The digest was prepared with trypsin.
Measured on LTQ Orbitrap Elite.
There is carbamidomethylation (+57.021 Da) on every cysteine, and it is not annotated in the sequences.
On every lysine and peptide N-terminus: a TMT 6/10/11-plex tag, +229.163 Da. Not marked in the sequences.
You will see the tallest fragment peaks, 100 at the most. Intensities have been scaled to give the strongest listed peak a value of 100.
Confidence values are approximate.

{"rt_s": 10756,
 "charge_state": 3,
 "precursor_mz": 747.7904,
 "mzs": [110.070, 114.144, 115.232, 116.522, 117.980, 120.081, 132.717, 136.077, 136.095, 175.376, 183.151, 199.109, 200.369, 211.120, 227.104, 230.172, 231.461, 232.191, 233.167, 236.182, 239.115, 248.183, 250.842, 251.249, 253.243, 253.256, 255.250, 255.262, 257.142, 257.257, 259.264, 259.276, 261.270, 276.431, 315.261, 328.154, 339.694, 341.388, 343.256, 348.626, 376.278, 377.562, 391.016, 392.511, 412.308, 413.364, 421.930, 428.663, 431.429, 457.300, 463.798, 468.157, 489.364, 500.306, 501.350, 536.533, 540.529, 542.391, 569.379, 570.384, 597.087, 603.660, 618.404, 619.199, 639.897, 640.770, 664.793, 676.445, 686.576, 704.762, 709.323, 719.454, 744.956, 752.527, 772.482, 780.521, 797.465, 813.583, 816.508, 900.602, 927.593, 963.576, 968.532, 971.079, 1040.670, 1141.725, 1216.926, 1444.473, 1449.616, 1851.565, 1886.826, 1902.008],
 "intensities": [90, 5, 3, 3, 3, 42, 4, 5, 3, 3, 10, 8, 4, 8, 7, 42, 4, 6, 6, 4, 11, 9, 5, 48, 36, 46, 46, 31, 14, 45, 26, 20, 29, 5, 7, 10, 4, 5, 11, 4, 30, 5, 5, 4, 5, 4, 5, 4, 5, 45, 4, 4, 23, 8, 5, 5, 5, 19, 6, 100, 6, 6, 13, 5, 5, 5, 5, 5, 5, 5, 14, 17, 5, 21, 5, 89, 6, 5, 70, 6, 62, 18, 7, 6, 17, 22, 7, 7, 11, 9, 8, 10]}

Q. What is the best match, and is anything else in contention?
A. INLPIFLTHFPTEIK (secure)

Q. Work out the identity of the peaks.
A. {"570.384": "b3", "110.070": "H immonium", "780.521": "b5", "816.508": "y5", "927.593": "b6", "457.300": "b2", "230.172": "cleaved tag", "120.081": "F immonium", "376.278": "y1", "489.364": "y2", "1141.725": "b8", "752.527": "a5", "542.391": "a3", "963.576": "y6", "719.454": "y4", "1040.670": "b7", "618.404": "y3", "343.256": "b1", "239.115": "internal-TH", "328.154": "internal-PTE", "211.120": "internal-TH-CO", "199.109": "internal-PT", "315.261": "a1", "639.897": "b9²⁺"}